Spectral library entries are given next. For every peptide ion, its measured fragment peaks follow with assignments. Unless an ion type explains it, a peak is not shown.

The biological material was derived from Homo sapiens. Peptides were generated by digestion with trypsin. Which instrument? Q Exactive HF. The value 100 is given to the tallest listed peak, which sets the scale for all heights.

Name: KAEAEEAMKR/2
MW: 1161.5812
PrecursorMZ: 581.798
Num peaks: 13
175.119 50 y1
182.130 12 b2-H2O
200.140 17 b2
311.175 12 b3-H2O
400.223 12 b4
505.295 30 y4
517.758 16 y9^2+
573.284 17 precursor-NH3^2+
634.332 19 y5
763.381 29 y6
834.419 45 y7
963.456 60 y8
1034.499 100 y9
Confidence: very high

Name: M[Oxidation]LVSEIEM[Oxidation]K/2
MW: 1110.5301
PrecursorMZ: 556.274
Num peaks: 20
129.103 50 y1-H2O
130.087 14 y1-NH3
147.113 23 y1
197.129 13 b2-CH4SO
230.150 12 y2-CH4SO
233.132 100 a2
261.128 35 b2
294.149 27 y2
296.198 16 b3-CH4SO
359.194 6 y3-CH4SO
360.196 29 b3
405.181 13 y3-H2O
423.190 11 y3
459.209 7 internal-SEIE
524.275 6 precursor-CH4SO^2+
536.278 10 y4
688.354 36 y6-CH4SO
752.356 42 y6
787.422 29 y7-CH4SO
851.420 24 y7
Confidence: very high

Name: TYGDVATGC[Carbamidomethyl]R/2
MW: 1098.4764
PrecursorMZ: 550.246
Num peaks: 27
136.076 20 imm Y
158.093 1 y1-NH3
175.119 5 y1
193.098 5 internal-YG-CO
221.092 2 internal-YG
237.124 100 a2
265.119 13 b2
272.126 2 internal-GDV
304.131 2 b3-H2O
318.123 2 y2-NH3
322.141 3 b3
336.120 6 internal-YGD
343.162 1 internal-GDVA
375.146 3 y3-NH3
392.173 6 y3
419.157 1 b4-H2O
437.168 5 b4
476.194 3 y4-NH3
493.220 12 y4
546.250 1 y5-H2O
547.230 2 y5-NH3
564.258 29 y5
663.326 25 y6
778.354 10 y7
817.365 3 y8-H2O
835.375 76 y8
998.440 3 y9
Confidence: very high

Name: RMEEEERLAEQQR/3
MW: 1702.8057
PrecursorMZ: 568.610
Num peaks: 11
175.119 57 y1
431.236 22 y3
480.713 11 b7^2+
515.277 38 y8^2+
560.277 100 y4
562.940 67 precursor-NH3^3+
631.320 16 y5
637.298 17 b10^2+
675.277 22 b5
744.398 16 y6
774.361 21 y12^2+
Confidence: very high